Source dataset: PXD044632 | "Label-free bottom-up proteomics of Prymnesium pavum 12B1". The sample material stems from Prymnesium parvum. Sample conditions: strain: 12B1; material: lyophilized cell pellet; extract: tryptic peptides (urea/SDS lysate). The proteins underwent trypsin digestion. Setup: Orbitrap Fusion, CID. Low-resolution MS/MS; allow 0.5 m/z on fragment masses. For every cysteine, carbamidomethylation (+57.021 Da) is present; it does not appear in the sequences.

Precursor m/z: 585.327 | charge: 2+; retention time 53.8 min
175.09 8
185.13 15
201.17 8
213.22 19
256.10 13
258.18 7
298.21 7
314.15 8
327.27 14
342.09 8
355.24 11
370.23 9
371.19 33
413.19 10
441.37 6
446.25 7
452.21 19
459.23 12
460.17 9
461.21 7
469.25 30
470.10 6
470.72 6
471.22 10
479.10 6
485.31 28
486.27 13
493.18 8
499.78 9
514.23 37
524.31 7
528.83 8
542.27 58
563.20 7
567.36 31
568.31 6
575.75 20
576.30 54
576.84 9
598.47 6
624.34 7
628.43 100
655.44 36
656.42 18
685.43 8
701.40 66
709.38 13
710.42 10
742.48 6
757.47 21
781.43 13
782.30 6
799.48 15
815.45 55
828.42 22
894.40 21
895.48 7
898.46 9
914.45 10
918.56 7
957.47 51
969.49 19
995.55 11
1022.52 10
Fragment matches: 175.09 = y1; 185.13 = a2; 213.22 = b2; 314.15 = a3; 413.19 = b4; 524.31 = b5-H2O; 542.27 = b5; 576.30 = p-H2O 2+; 628.43 = y6; 710.42 = b7; 757.47 = y7; 828.42 = y8; 957.47 = y9; 995.55 = b10
Candidate: VLEAEPATLAR (confident)
Theoretical neutral mass: 1168.6452 Da
Explained intensity: 35%
Bonds covered: 6 of 10
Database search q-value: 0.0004
Organism: Prymnesium parvum
Stretches of unproven order: V1-L2, P6-A7, T8-A10